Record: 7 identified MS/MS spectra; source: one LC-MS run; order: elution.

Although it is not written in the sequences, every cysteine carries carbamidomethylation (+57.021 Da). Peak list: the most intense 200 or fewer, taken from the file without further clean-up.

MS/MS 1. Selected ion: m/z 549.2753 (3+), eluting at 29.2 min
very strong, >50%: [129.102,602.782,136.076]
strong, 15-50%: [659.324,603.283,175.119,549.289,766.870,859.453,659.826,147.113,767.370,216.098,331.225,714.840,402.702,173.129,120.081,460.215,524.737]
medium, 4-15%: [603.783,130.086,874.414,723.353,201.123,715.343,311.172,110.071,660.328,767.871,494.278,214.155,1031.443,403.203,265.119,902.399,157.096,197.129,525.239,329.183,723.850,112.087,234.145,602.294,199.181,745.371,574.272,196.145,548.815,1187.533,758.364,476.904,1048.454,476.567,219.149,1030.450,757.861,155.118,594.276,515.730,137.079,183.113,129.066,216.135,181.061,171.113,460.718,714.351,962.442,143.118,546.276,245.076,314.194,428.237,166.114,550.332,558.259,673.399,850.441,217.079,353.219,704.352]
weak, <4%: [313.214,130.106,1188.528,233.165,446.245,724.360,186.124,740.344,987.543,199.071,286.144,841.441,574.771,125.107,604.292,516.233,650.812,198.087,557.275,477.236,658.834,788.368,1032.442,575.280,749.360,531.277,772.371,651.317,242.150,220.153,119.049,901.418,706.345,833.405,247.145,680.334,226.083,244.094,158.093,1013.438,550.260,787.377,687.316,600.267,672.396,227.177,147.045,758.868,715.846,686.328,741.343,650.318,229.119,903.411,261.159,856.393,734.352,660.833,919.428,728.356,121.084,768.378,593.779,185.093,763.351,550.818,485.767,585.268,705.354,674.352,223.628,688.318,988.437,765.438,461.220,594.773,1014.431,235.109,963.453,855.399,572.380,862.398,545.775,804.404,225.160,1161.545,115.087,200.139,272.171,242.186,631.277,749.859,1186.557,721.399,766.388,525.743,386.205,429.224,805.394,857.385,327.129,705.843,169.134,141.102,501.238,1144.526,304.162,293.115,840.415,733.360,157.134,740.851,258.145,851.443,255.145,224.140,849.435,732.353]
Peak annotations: int GV-CO (129.102) | y10++ (602.782) | y11++ (659.324) | y10++ 13C (603.283) | y1 (175.119) | y13++ (766.870) | y11++ 13C (659.826) | y13++ 13C (767.370) | int SQ (216.098) | y12-NH3++ (714.840) | a2 (173.129) | y7++ (460.215) | y8++ (524.737) | y10++ 13C2 (603.783) | y12++ (723.353) | b2 (201.123) | y12-NH3++ 13C (715.343) | b3-H2O (311.172) | y11++ 13C2 (660.328) | y13++ 13C2 (767.871) | int QI-CO (214.155) | y8-NH3 (1031.443) | y7-NH3 (902.399) | int GV (157.096) | y8++ 13C (525.239) | b3 (329.183) | y12++ 13C (723.850) | imm(R-NH3) (112.087) | y9++ (574.272) | y10-NH3 (1187.533) | y13-NH3++ (758.364) | y8-H2O (1030.450) | y13-H2O++ (757.861) | y8-H2O++ (515.730) | b2-H2O (183.113) | int IG (171.113) | y7++ 13C (460.718) | y12-H2O++ (714.351) | int IG-CO (143.118) | int EN(+0.98) (245.076) | y2-NH3 (314.194) | y3-H2O (428.237) | y2++ (166.114) | y4-NH3 (558.259) | int GV-CO 13C (130.106) | y10-NH3 13C (1188.528) | y3 (446.245) | b8 (841.441) | y9++ 13C (574.771) | y8-H2O++ 13C (516.233) | y11-NH3++ (650.812) | int SQ-H2O (198.087) | y4-H2O (557.275) | y8-NH3 13C (1032.442) | y11-NH3++ 13C (651.317) | int QI (242.150) | y7-H2O (901.418) | int EN-H2O (226.083) | int EN (244.094) | y1-NH3 (158.093) | y6-H2O (787.377) | y13-NH3++ 13C (758.868) | y12-NH3++ 13C2 (715.846) | y5-H2O (686.328) | y11-H2O++ (650.318) | int VE (229.119) | y11++ 13C3 (660.833) | y7 (919.428) | y13++ 13C3 (768.378) | y10-H2O++ (593.779) | y3++ (223.628) | y7++ 13C2 (461.220) | y10-H2O (1186.557) | y8++ 13C2 (525.743) | int SQIG (386.205) | y3-NH3 (429.224)
Assignment: LSQIGVENTEEN(+0.98)RR - probable; or LSQIGVEN(+0.98)TEENRR - unlikely
Calculated mass: 1644.8067 Da
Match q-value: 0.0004
Species: Oryctolagus cuniculus
Precursor neutral mass: 1644.804 Da

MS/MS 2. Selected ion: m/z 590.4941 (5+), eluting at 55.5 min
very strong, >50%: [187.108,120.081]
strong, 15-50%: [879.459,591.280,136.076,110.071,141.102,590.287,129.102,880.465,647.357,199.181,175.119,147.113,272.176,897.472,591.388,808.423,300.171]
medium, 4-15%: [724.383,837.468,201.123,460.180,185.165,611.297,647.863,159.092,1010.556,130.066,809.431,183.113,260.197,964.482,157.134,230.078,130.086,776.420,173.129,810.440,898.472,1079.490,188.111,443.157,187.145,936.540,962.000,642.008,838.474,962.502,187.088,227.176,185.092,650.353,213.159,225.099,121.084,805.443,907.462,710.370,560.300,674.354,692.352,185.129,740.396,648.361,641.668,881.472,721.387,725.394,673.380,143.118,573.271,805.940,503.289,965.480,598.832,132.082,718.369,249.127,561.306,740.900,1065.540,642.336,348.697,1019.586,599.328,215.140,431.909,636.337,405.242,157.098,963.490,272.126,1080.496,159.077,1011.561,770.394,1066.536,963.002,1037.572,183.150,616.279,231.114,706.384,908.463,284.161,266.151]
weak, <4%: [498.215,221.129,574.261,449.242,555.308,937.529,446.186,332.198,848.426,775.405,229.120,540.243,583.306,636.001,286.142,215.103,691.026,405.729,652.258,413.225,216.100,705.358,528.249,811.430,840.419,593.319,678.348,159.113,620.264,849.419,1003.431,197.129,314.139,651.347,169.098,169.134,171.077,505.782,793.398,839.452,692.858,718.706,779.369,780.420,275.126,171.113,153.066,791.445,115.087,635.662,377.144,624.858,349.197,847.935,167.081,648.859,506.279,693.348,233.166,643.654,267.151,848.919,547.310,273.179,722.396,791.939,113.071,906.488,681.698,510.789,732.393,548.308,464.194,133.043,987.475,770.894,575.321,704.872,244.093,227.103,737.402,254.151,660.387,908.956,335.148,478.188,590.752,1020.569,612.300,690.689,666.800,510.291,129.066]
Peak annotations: imm(F) (120.081) | y7-H2O (879.459) | imm(H) (110.071) | y7-H2O 13C (880.465) | y11++ (647.357) | y1 (175.119) | y7 (897.472) | y11++ 13C (647.863) | y8 (1010.556) | a2 (157.134) | y7 13C (898.472) | b10 (1079.490) | imm(F) 13C (121.084) | y4 (560.300) | b2 (185.129) | y13++ (740.396) | y11++ 13C2 (648.361) | y7-H2O 13C2 (881.472) | y5 (673.380) | y10++ (598.832) | y20+++ (718.369) | y4 13C (561.306) | y13++ 13C (740.900) | y10++ 13C (599.328) | y11+++ (431.909) | b10 13C (1080.496) | y8 13C (1011.561) | int PSV (284.161) | int PSV-H2O (266.151) | y7++ (449.242) | y9++ (555.308) | b10++ (540.243) | int DLG (286.142) | y6++ (405.729) | y3 (413.225) | y8++ (505.782) | y20+++ 13C (718.706) | y11++ 13C3 (648.859) | y8++ 13C (506.279) | y12++ (704.872)
Assignment: IAQNDHDLGDTSTVADPSVISHLFTHR with an M+2 precursor - confident
Calculated mass: 2945.4268 Da
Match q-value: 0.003
Species: Oryctolagus cuniculus
Precursor neutral mass: 2947.434 Da (M+2 peak)

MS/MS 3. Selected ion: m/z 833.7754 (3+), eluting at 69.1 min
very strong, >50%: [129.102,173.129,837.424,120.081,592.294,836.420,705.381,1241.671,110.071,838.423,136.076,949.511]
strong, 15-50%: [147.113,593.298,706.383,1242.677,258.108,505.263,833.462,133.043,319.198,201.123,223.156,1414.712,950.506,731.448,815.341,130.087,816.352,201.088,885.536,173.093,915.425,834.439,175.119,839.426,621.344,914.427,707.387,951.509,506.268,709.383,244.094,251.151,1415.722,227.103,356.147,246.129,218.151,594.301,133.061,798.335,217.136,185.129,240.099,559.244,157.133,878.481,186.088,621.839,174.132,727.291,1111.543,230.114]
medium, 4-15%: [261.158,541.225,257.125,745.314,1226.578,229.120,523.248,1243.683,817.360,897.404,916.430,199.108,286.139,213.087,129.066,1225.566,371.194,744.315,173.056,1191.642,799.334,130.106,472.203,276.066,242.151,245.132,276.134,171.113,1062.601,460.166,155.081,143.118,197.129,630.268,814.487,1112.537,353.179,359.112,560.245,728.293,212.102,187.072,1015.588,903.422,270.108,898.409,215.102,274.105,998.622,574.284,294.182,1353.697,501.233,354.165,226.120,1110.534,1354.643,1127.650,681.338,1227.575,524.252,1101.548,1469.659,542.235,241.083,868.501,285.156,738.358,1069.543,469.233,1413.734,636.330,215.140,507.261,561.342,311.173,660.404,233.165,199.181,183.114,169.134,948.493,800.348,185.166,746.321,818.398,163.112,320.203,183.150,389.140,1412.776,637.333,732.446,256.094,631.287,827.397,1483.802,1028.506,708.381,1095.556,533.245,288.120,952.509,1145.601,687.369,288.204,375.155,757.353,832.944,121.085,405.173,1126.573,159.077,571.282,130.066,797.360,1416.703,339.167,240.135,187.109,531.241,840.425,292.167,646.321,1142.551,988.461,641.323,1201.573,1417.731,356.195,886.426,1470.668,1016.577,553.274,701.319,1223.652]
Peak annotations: y1-H2O (129.102) | imm(F) (120.081) | y11 (1241.671) | imm(H) (110.071) | y1 (147.113) | y11 13C (1242.677) | b2 (258.108) | y7 (731.448) | y1-NH3 (130.087) | y11++ (621.344) | b2-H2O (240.099) | a2 (230.114) | y11 13C2 (1243.683) | b3 (371.194) | y1-H2O 13C (130.106) | int AAV (242.151) | b3-H2O (353.179) | b7 (903.422) | y2 (294.182) | b4-NH3 (501.233) | b3-NH3 (354.165) | int PEFHGL (681.338) | b2-NH3 (241.083) | y8 (868.501) | b9-H2O (1069.543) | y5 (561.342) | y7 13C (732.446) | b6-H2O (757.353) | imm(F) 13C (121.085) | b5 (646.321) | y11-H2O (1223.652)
Assignment: QEIFQEQLAAVPEFHGLGPLFK with an M+1 precursor - probable
Calculated mass: 2497.3005 Da
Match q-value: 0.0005
Species: Oryctolagus cuniculus
Precursor neutral mass: 2498.304 Da (M+1 peak)

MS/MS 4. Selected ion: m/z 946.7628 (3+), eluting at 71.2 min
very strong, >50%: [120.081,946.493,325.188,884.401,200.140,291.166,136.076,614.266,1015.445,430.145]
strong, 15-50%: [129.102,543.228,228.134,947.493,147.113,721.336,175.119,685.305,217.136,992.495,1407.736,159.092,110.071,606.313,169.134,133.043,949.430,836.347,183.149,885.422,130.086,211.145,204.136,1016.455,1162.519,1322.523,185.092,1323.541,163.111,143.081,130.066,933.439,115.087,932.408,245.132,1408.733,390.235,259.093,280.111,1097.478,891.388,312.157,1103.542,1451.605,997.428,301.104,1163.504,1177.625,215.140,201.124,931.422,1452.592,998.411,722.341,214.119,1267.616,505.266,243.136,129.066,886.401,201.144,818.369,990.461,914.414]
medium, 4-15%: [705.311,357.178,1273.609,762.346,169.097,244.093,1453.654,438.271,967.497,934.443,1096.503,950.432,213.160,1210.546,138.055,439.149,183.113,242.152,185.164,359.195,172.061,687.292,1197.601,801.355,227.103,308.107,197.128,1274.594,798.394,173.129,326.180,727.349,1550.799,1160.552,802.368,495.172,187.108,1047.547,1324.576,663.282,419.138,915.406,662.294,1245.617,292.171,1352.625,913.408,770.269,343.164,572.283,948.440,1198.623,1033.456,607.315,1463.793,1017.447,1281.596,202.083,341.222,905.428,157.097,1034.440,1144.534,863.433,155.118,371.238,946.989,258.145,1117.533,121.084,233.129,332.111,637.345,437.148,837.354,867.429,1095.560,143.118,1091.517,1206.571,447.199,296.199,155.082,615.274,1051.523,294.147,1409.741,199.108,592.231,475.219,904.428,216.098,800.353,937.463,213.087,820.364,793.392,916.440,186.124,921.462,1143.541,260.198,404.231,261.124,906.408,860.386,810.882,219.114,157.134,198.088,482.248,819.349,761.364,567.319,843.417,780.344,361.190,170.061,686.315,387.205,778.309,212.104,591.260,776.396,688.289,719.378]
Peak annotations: imm(F) (120.081) | int PLN (325.188) | y8 (884.401) | y3 (291.166) | imm(Y) (136.076) | y9 (1015.445) | y1-H2O (129.102) | y1 (147.113) | y7 (721.336) | a2 (217.136) | y6 (606.313) | imm(C(cam)) (133.043) | b9 (949.430) | b8 (836.347) | y1-NH3 (130.086) | y2 (204.136) | y9 13C (1016.455) | y10 (1162.519) | y11 (1322.523) | b9-NH3 (932.408) | b2 (245.132) | y4 (390.235) | y12 (1451.605) | y9-H2O (997.428) | b9-H2O (931.422) | y9-NH3 (998.411) | y7 13C (722.341) | y5 (505.266) | int NIE (357.178) | b12 (1273.609) | int LPLN (438.271) | b9 13C (950.432) | int CFM (439.149) | int PLNIEC (727.349) | int YDTD (495.172) | y2-NH3 (187.108) | int ECF-H2O (419.138) | a12 (1245.617) | y3 13C (292.171) | y6 13C (607.315) | int LNI (341.222) | imm(F) 13C (121.084) | int DTD (332.111) | int ECF (437.148) | b8 13C (837.354) | y2-H2O (186.124) | int PLNIE (567.319)
Assignment: LMSSNSTDLPLNIECFMYDTDVSGK with an M+1 precursor - probable; or LMSSNSTDLPLN(+0.98)IECFMYDTDVSGK - unlikely
Calculated mass: 2836.2605 Da
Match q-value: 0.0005
Species: Oryctolagus cuniculus
Precursor neutral mass: 2837.267 Da (M+1 peak)

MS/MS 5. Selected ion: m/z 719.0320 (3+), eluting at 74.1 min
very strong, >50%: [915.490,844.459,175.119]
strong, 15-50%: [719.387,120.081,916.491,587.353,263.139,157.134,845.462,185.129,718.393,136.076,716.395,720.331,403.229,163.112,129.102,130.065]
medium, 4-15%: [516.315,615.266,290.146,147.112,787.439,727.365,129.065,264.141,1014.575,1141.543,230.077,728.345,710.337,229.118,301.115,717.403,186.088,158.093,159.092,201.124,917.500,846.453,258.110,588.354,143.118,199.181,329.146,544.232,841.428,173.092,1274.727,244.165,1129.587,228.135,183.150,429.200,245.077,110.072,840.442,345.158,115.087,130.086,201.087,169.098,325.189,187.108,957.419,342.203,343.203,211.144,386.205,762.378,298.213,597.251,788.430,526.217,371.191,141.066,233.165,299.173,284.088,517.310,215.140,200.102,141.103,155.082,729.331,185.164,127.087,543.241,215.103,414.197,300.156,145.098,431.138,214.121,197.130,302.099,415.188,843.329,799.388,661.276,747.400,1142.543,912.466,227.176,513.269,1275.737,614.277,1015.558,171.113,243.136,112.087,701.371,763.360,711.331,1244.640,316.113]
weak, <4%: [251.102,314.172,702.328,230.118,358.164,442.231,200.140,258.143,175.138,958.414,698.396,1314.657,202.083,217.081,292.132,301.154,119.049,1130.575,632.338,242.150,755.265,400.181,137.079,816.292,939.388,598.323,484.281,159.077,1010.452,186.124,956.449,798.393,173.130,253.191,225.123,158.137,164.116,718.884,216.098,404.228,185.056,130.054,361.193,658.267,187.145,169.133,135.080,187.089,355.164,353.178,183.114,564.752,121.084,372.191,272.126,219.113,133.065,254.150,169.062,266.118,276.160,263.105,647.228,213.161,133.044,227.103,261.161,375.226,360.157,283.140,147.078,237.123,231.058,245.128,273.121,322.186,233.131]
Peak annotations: y9 (915.490) | y8 (844.459) | y1 (175.119) | y9 13C (916.491) | y5 (587.353) | a2 (157.134) | y8 13C (845.462) | b2 (185.129) | y6 (716.395) | y3 (403.229) | y4 (516.315) | y2 (290.146) | y7 (787.439) | int AG (129.065) | b11 (1141.543) | int ND (230.077) | b7 (728.345) | b7-H2O (710.337) | int IN(+0.98) (229.118) | int AND (301.115) | y6 13C (717.403) | int AN (186.088) | y1-NH3 (158.093) | int IN(+0.98)-CO (201.124) | y9 13C2 (917.500) | int GAE (258.110) | y5 13C (588.354) | int VA-CO (143.118) | int LI-CO (199.181) | int NDV (329.146) | b8 (841.428) | int AE-CO (173.092) | y11 (1129.587) | int VAG (228.135) | int ADEL (429.200) | int DE (245.077) | int AE (201.087) | int DV-CO (187.108) | int LIN(+0.98) (342.203) | y3-NH3 (386.205) | b3 (298.213) | int LAN (299.173) | int EL-CO (215.140) | int AGA (200.102) | int DV (215.103) | int LAND (414.197) | int IN(+0.98)A (300.156) | int N(+0.98)ADE (431.138) | int N(+0.98)AD (302.099) | b11 13C (1142.543) | b9 (912.466) | int LI (227.176) | int VA (171.113) | int EL (243.136) | imm(R-NH3) (112.087) | int ADE (316.113) | int ELA (314.172) | int DEL (358.164) | y13 (1314.657) | int ND-CO (202.083) | int DE-CO (217.081) | int ANDV (400.181) | b5 (484.281) | int EL-H2O (225.123) | a2 13C (158.137) | int AN 13C (187.089) | int AEA (272.126) | y2-NH3 (273.121)
Assignment: ALIN(+0.98)ADELANDVAGAEALLDR - probable; or ALINADELAN(+0.98)DVAGAEALLDR - unlikely
Calculated mass: 2154.0804 Da
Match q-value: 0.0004
Species: Oryctolagus cuniculus
Precursor neutral mass: 2154.074 Da

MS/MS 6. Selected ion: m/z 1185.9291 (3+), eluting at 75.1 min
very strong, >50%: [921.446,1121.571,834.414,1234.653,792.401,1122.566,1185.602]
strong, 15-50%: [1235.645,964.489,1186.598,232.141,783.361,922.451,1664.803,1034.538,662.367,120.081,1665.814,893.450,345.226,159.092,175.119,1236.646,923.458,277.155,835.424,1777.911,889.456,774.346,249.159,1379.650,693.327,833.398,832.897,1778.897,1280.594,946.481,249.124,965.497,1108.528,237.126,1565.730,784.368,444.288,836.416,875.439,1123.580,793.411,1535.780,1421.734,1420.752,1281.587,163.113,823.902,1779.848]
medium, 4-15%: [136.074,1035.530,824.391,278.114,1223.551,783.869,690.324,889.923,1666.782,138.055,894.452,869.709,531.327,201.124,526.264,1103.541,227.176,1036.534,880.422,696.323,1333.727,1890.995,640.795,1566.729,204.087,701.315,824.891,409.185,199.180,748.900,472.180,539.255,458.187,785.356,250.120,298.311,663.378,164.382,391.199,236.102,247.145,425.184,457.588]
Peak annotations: y9 (921.446) | y11 (1121.571) | y8 (834.414) | y12 (1234.653) | b8 (792.401) | y11 13C (1122.566) | precursor+++ (1185.602) | b10 (964.489) | y2 (232.141) | b17++ (783.361) | y9 13C (922.451) | b18 (1664.803) | y10 (1034.538) | y6 (662.367) | b18 13C (1665.814) | b9 (893.450) | y3 (345.226) | y1 (175.119) | y9 13C2 (923.458) | y8 13C (835.424) | y17 (1777.911) | b19++ (889.456) | b17-H2O++ (774.346) | b15 (1379.650) | b7 (693.327) | b18++ 13C (833.398) | b18++ (832.897) | b14 (1280.594) | b10-H2O (946.481) | b10 13C (965.497) | b12 (1108.528) | b17 (1565.730) | b17++ 13C2 (784.368) | y4 (444.288) | b9-H2O (875.439) | b8 13C (793.411) | y15 (1535.780) | y14 (1420.752) | b14 13C (1281.587) | b18-H2O++ (823.902) | b18-NH3++ (824.391) | b13 (1223.551) | b17++ 13C (783.869) | b15++ (690.324) | b9 13C (894.452) | y5 (531.327) | int VT (201.124) | y11-H2O (1103.541) | int LI (227.176) | b19-H2O++ (880.422) | y13 (1333.727) | y18 (1890.995) | b14++ (640.795) | b17 13C (1566.729) | b18-NH3++ 13C (824.891) | b4 (409.185) | int LI-CO (199.180)
Assignment: HVGDLGNVTAGSN(+0.98)GVADVLIEDSVISLSGDMSVIGR with an M+1 precursor - probable
Calculated mass: 3553.7570 Da
Species: Oryctolagus cuniculus
Precursor neutral mass: 3554.765 Da (M+1 peak)

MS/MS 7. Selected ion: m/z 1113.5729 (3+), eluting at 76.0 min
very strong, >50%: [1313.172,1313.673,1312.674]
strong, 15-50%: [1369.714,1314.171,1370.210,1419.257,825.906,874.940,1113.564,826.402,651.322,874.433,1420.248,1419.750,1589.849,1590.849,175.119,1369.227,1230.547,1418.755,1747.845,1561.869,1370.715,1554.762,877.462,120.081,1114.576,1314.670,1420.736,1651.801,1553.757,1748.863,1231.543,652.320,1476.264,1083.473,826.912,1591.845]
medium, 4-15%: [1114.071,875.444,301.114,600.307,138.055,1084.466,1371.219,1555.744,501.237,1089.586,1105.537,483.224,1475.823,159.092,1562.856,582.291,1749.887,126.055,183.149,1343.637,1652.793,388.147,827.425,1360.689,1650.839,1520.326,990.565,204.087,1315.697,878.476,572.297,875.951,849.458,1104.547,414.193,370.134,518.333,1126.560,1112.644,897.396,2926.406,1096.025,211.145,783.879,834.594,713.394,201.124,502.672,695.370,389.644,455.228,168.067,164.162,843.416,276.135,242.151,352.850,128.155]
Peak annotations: y22++ 13C (1313.172) | y22++ 13C2 (1313.673) | y22++ (1312.674) | y22++ 13C3 (1314.171) | y24++ 13C (1419.257) | y13++ (825.906) | y14++ 13C (874.940) | y13++ 13C (826.402) | y5 (651.322) | y14++ (874.433) | y24++ 13C3 (1420.248) | y24++ 13C2 (1419.750) | b15 (1589.849) | b15 13C (1590.849) | y1 (175.119) | y23++ (1369.227) | y9 (1230.547) | y24++ (1418.755) | y14 (1747.845) | a15 (1561.869) | y12 13C (1554.762) | imm(F) (120.081) | y12 (1553.757) | y9 13C (1231.543) | y5 13C (652.320) | y8 (1083.473) | b15 13C2 (1591.845) | y14++ 13C2 (875.444) | b3 (301.114) | b6 (600.307) | b5 (501.237) | b5-H2O (483.224) | imm(W) (159.092) | b6-H2O (582.291) | int LP-CO (183.149) | y10 (1343.637) | b4 (388.147) | y23-NH3++ (1360.689) | y13 (1650.839) | y14++ 13C3 (875.951) | int PCR (414.193) | b4-H2O (370.134) | int PPPII (518.333) | b10 (1126.560) | y7 (897.396) | int LP (211.145) | b7 (713.394) | int SL (201.124) | b7-H2O (695.370) | int FQ (276.135)
Assignment: N(+0.98)GQSLVLPCRPPVGLPPPIIFWMDNSFQR with an M+2 precursor - probable
Calculated mass: 3335.6947 Da
Species: Oryctolagus cuniculus
Precursor neutral mass: 3337.697 Da (M+2 peak)

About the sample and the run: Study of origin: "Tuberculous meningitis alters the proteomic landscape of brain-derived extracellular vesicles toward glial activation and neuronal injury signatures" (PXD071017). The sample was prepared from Oryctolagus cuniculus. The sample: material: brain-derived extracellular vesicles. Digestion enzyme: trypsin. The instrument used was Orbitrap Exploris 240.